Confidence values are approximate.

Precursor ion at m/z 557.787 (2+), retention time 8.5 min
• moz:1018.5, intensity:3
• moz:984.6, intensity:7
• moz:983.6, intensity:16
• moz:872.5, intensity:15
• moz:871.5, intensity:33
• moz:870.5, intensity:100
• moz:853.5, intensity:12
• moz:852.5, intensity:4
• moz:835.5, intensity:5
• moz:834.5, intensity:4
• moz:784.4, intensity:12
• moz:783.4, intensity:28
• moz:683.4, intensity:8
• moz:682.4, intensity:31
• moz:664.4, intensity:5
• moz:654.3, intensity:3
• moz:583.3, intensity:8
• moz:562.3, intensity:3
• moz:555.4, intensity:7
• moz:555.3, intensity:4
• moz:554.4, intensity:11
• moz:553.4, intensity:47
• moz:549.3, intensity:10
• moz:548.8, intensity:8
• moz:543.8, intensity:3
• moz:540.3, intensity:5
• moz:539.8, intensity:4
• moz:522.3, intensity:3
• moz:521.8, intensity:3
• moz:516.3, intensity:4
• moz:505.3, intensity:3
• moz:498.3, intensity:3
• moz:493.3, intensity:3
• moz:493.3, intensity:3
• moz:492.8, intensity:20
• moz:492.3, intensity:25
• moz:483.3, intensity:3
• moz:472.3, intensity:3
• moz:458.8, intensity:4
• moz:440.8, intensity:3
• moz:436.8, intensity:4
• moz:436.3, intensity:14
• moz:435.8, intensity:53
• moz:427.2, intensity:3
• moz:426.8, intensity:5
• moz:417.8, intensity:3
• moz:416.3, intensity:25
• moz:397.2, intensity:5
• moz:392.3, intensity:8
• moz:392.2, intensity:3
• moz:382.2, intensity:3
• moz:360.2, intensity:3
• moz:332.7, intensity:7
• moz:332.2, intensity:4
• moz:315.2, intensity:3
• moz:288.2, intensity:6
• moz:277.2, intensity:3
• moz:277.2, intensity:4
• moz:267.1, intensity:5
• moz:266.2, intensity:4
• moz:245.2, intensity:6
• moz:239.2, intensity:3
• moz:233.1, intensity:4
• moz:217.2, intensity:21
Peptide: MLSTEHQLR [0.99]
PTMs: none | Formula: C46H79N15O15S | Theoretical neutral mass: 1113.5601 Da | Bonds covered: 7 of 8 | Protein match: Meiotic sister chromatid recombination protein 1 (MSC1, Q03104) | Location: 361-369
Labelled peaks: 870.5 -> y7, 435.8 -> y7^2+, 553.4 -> y4, 871.5 -> y7 iso1, 682.4 -> y5, 783.4 -> y6, 416.3 -> y3, 492.3 -> y8^2+, 217.2 -> a2, 983.6 -> y8, 784.4 -> y6 iso1, 853.5 -> y7-NH3, 554.4 -> y4 iso1, 392.3 -> y6^2+, 548.8 -> precursor-H2O^2+, 683.4 -> y5 iso1, 984.6 -> y8 iso1, 245.2 -> b2, 288.2 -> y2, 664.4 -> y5-H2O, 332.2 -> b3, 277.2 -> y4^2+, 852.5 -> y7-H2O, 562.3 -> b5

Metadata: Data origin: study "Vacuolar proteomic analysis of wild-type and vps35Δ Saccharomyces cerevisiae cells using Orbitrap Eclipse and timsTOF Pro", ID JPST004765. The material is from Saccharomyces cerevisiae. Proteins were cut into peptides with trypsin. Fragment tolerance: 0.5 m/z.